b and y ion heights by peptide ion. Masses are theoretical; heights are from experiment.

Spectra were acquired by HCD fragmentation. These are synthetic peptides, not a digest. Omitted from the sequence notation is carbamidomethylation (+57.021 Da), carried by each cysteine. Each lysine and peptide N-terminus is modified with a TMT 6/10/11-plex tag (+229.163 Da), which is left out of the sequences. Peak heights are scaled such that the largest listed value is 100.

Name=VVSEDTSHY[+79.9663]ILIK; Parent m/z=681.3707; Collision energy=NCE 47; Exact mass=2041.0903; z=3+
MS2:
[329.239, 48] "b1+"
[376.276, 100] "y1+"
[428.307, 29] "b2+"
[489.360, 56] "y2+"
[515.339, 14] "b3+"
[542.777, 5] "b8++"
[602.444, 29] "y3+"
[644.382, 17] "b4+"
[715.528, 15] "y4+"
[759.409, 53] "b5+"
[860.456, 26] "b6+"
[947.488, 34] "b7+"
[958.558, 5] "y5+"
END

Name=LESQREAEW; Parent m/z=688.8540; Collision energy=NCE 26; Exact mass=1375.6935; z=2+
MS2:
[205.097, 13] "y1+"
[334.140, 3] "y2+"
[343.254, 12] "b1+"
[422.248, 13] "b5++"
[472.297, 22] "b2+"
[486.769, 14] "b6++"
[522.288, 9] "b7++"
[559.329, 4] "b3+"
[586.809, 100] "b8++"
[818.379, 3] "y6+"
[905.411, 20] "y7+"
[1034.454, 19] "y8+"
[1172.611, 4] "b8+"
END

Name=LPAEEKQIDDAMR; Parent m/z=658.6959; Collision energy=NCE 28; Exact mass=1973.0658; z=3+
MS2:
[175.119, 36] "y1+"
[343.254, 89] "b1+"
[377.197, 81] "y3+"
[492.223, 49] "y4+"
[511.344, 2] "b3+"
[563.847, 9] "b6++"
[603.329, 24] "y8++"
[607.250, 3] "y5+"
[627.877, 15] "b7++"
[640.387, 15] "b4+"
[667.850, 20] "y9++"
[684.419, 8] "b8++"
[720.334, 3] "y6+"
[741.932, 64] "b9++"
[769.429, 4] "b5+"
[799.445, 73] "b10++"
[816.417, 100] "y12++"
[834.964, 15] "b11++"
[848.393, 3] "y7+"
[900.484, 18] "b12++"
END

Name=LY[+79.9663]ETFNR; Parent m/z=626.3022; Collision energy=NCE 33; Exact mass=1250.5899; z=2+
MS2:
[175.119, 100] "y1+"
[289.162, 38] "y2+"
[343.254, 35] "b1+"
[436.230, 22] "y3+"
[537.278, 52] "y4+"
[666.321, 10] "y5+"
[715.327, 66] "b3+"
[816.374, 56] "b4+"
[909.350, 27] "y6+"
[963.443, 28] "b5+"
[1077.486, 83] "b6+"
END

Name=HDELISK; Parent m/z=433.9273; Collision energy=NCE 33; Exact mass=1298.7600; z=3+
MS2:
[184.118, 2] "b1++"
[232.158, 2] "y2++"
[241.632, 10] "b2++"
[288.700, 1] "y3++"
[306.153, 43] "b3++"
[362.695, 15] "b4++"
[367.229, 7] "b1+"
[376.276, 16] "y1+"
[463.308, 100] "y2+"
[482.256, 15] "b2+"
[576.392, 25] "y3+"
[611.299, 46] "b3+"
[689.476, 3] "y4+"
[724.383, 29] "b4+"
END

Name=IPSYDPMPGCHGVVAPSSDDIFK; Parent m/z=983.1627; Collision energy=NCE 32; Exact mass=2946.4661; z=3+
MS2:
[343.254, 93] "b1+"
[376.276, 30] "y1+"
[523.344, 20] "y2+"
[569.303, 3] "y8++"
[636.428, 20] "y3+"
[690.402, 4] "b4+"
[742.847, 16] "b11++"
[751.455, 16] "y4+"
[771.358, 63] "b12++"
[800.930, 10] "y13++"
[805.429, 100] "b5+"
[820.892, 64] "b13++"
[866.482, 5] "y5+"
[870.426, 49] "b14++"
[902.482, 4] "b6+"
[905.945, 37] "b15++"
[953.514, 8] "y6+"
[957.983, 39] "y16++"
[1033.523, 43] "b7+"
[1040.546, 7] "y7+"
[1072.029, 31] "y18++"
[1137.599, 80] "y8+"
[1208.636, 41] "y9+"
[1303.117, 13] "y22++"
[1307.704, 24] "y10+"
[1347.627, 7] "b10+"
[1406.773, 3] "y11+"
[1463.794, 9] "y12+"
END

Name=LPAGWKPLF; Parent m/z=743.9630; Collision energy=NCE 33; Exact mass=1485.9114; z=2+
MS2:
[343.254, 100] "b1+"
[376.223, 7] "y3+"
[440.307, 3] "b2+"
[511.344, 5] "b3+"
[556.355, 47] "b6++"
[568.366, 2] "b4+"
[572.839, 15] "y8++"
[604.881, 3] "b7++"
[661.423, 22] "b8++"
[733.481, 9] "y4+"
[754.445, 5] "b5+"
[919.560, 3] "y5+"
[976.582, 7] "y6+"
[1047.619, 3] "y7+"
[1111.703, 3] "b6+"
[1144.672, 73] "y8+"
END